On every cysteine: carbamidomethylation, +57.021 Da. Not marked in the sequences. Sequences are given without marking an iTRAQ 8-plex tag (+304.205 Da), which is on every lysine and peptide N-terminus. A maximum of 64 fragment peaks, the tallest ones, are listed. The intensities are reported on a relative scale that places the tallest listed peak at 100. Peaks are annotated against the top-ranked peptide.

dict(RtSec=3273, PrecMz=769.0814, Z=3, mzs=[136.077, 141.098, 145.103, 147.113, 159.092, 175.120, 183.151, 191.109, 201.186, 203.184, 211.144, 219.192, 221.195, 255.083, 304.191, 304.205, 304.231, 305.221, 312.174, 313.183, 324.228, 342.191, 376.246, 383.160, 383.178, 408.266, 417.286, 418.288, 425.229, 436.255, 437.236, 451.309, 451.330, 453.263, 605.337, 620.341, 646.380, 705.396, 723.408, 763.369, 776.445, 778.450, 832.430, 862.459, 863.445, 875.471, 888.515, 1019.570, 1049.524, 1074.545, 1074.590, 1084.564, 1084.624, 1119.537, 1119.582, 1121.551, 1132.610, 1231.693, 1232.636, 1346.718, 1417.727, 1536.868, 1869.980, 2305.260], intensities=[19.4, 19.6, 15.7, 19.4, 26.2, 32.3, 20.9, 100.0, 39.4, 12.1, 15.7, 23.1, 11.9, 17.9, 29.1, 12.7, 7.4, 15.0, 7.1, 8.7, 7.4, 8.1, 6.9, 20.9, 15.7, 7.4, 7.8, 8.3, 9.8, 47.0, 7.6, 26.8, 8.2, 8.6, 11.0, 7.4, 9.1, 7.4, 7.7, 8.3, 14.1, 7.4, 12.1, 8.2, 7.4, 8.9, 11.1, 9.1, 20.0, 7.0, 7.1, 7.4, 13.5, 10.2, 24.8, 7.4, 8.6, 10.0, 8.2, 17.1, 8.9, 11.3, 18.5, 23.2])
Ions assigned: 175.120 y1 +R; 1084.624 y6; 1231.693 y7 +F; 1417.727 y8 +W; 1869.980 y12; 436.255 b1 +M; 646.380 b3 +PL; 888.515 b5 +LE; 1074.590 b6 +W; 408.266 a1; 2305.260 parent; 324.228 internal-PLL; 136.077 Y immonium; 159.092 W immonium
Putative peptide: MPLLEWFANEYKR (high, 99%)
Mods: only the fixed ones | Chemical formula: C94[13C]14H165N25[15N]2O26S | Monoisotopic mass: 2304.2550 Da | Error: -14.2 ppm | Explained intensity: 25% | Cleavages seen: 6 of 12 | Measured neutral mass: 2304.222 Da | Residues whose order the peaks leave open: P2-L3, L4-E5, A8-K12

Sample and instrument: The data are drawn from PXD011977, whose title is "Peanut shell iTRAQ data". Species of origin: Arachis hypogaea. Recorded for this sample: run type: fraction series; material: shell; extract: high-pH reversed-phase peptide fraction; itraq channels: mixed treatment conditions. Protein cleavage by trypsin. Mass spectrometer used: TripleTOF 5600.